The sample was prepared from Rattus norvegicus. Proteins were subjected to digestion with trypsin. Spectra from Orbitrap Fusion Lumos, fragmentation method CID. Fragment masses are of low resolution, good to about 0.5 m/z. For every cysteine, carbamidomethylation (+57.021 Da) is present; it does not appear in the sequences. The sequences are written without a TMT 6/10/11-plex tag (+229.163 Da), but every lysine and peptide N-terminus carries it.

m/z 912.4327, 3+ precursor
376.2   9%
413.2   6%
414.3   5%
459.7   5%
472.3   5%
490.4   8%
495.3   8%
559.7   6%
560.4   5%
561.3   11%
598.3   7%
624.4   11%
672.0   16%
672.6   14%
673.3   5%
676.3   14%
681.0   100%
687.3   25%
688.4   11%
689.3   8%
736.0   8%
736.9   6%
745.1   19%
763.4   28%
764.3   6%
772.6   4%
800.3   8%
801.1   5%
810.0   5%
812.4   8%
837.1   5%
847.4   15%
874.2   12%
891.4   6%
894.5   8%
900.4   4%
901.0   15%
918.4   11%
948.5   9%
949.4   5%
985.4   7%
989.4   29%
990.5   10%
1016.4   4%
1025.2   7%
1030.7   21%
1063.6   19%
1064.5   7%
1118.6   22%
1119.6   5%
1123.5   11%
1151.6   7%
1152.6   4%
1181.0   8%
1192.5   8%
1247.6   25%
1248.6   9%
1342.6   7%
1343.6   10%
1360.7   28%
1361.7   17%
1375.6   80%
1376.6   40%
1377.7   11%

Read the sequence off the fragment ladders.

A precursor at m/z 912.4327 with charge 3+ means a neutral mass of 2734.276 Da.

Start at 19.018 (water plus a proton) and follow the y series from the C-terminus:
y1 376.2: +357.2 = K(+229.16)
y2 490.4: +114.2 = N
y3 561.3: +70.9 = A
y4 676.3: +115.0 = D
y5 763.4: +87.1 = S
y6 891.4: +128.0 = Q
y7 948.5: +57.1 = G
y8 1063.6: +115.1 = D
y9 1192.5: +128.9 = E
y11 1360.7: +168.2 = maybe A + P; order not shown
Step from the last y ion to MH+: 1374.6 = a stretch that the mass alone does not identify

The b ladder begins at 1.007 (a proton) and is read from the N-terminus:
b 687.3: +686.3 = a stretch that the mass alone does not identify
b 847.4: +160.1 = C(+57.02)
b 918.4: +71.0 = A
b 989.4: +71.0 = A
b 1118.6: +129.2 = E
b 1247.6: +129.0 = E
b 1375.6: +128.0 = Q

From these steps alone: <gap 686.3>CAAEEQ<gap 168.2>EDGQSDANK.

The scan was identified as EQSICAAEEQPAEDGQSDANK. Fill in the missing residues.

(tmt)-EQSI weighs 686.380, for the gap of 686.3.
PA weighs 168.090, for the gap of 168.2.
Calculated mass 2734.276 Da; observed 2734.276 Da.

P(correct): 99%
Fragment annotation:
m/z 681.0: y11^2+
m/z 1375.6: b10
m/z 1376.6: b10 isotope
m/z 989.4: b7
m/z 1360.7: y11
m/z 763.4: y5
m/z 687.3: b4
m/z 1247.6: b9
m/z 1118.6: b8
m/z 1030.7: b17^2+
m/z 745.1: y12^2+
m/z 1063.6: y8
m/z 1361.7: y11 isotope
m/z 672.0: y11-18^2+
m/z 847.4: b5
m/z 676.3: y4
m/z 874.2: y14^2+
m/z 918.4: b6
m/z 1123.5: b19^2+
m/z 561.3: y3
m/z 990.5: b7 isotope
m/z 1343.6: y11-17
m/z 1248.6: b9 isotope
m/z 376.2: y1
m/z 948.5: y7
m/z 490.4: y2
m/z 495.3: b7^2+
m/z 1192.5: y9
m/z 894.5: b14^2+
m/z 736.0: y12-18^2+
m/z 1342.6: y11-18
m/z 1025.2: y17^2+
m/z 1064.5: y8 isotope
m/z 891.4: y6
m/z 764.3: y5 isotope
m/z 472.3: y2-18
m/z 1119.6: b8 isotope
m/z 837.1: b13^2+
m/z 949.4: y7 isotope
m/z 772.6: b12^2+